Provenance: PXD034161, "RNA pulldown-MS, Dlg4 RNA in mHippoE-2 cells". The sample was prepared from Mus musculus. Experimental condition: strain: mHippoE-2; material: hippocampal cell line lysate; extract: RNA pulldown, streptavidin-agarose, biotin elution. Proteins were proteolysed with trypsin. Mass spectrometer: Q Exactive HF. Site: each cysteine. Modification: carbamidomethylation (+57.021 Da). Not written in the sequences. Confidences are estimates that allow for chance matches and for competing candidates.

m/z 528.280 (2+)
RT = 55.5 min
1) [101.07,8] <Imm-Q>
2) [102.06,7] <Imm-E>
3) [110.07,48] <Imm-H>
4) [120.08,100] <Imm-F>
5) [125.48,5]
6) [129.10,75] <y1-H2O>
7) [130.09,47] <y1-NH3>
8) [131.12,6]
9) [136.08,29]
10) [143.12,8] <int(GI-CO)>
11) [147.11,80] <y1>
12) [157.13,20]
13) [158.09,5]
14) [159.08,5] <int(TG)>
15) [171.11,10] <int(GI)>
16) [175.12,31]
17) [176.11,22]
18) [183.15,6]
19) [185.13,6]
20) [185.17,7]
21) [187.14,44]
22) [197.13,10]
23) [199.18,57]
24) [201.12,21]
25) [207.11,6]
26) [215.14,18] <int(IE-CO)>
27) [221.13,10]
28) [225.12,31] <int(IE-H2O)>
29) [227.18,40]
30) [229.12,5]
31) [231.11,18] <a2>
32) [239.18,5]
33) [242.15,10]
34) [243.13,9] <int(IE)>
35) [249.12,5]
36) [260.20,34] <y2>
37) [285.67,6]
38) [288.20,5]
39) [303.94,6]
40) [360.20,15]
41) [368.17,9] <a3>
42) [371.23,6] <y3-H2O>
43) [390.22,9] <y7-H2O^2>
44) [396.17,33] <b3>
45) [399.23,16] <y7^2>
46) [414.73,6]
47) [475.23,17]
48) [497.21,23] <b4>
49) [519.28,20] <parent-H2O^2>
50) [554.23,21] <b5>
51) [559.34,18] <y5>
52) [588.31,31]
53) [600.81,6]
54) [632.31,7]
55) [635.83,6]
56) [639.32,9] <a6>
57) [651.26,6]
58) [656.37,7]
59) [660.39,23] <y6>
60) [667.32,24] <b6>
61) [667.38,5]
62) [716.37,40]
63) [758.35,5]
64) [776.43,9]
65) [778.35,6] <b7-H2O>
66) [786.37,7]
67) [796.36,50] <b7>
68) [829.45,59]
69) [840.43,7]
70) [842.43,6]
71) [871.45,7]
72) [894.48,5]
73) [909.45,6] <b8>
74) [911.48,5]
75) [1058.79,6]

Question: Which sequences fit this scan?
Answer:
#1 (-17.03)-QFHTGIEIK	0.99

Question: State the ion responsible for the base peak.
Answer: m/z: 120.08 | Ion: Imm-F | Description: the immonium ion of phenylalanine

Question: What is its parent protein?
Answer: Protein argonaute-2 (Ago2, Q8CJG0), residues 442 to 450.

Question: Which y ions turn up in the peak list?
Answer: y1, y2, y5, y6 and y7.